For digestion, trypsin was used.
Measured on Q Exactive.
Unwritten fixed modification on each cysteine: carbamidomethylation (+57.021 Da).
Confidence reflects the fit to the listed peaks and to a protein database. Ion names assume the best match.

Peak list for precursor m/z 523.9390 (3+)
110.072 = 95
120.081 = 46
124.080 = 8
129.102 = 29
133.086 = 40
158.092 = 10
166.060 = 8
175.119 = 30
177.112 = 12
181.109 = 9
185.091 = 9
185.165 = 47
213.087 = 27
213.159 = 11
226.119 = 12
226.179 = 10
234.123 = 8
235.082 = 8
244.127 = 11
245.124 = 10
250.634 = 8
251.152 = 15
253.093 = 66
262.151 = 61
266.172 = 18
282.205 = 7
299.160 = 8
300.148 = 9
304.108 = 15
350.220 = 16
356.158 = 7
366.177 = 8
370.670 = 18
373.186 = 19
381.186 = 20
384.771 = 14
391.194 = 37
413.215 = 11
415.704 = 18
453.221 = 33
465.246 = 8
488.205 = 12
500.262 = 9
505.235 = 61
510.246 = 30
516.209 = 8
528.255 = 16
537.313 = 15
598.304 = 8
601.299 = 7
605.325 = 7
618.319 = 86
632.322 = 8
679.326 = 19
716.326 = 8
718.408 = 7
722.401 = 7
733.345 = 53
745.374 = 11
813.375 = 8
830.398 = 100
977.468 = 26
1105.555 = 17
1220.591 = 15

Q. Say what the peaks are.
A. 110.072 immonium H, 120.081 immonium F, 158.092 y1-NH3, 175.119 y1, 185.091 internal PD-CO, 185.165 a2, 213.087 internal PD, 213.159 b2, 244.127 internal DK, 245.124 y2-NH3, 251.152 internal LH, 253.093 internal HD, 262.151 y2, 350.220 b3, 366.177 internal LHD, 373.186 y3-H2O, 381.186 internal HDK, 391.194 y3, 415.704 y7^2, 453.221 y11^3, 465.246 b4, 488.205 y4-NH3, 505.235 y4, 528.255 internal HDKF, 601.299 y5-NH3, 618.319 y5, 679.326 y11^2, 716.326 y6-NH3, 722.401 b6-H2O, 733.345 y6, 813.375 y7-NH3, 830.398 y7, 977.468 y8, 1105.555 y9, 1220.591 y10

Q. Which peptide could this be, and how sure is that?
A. VLHDKFPDLNESR, 0.99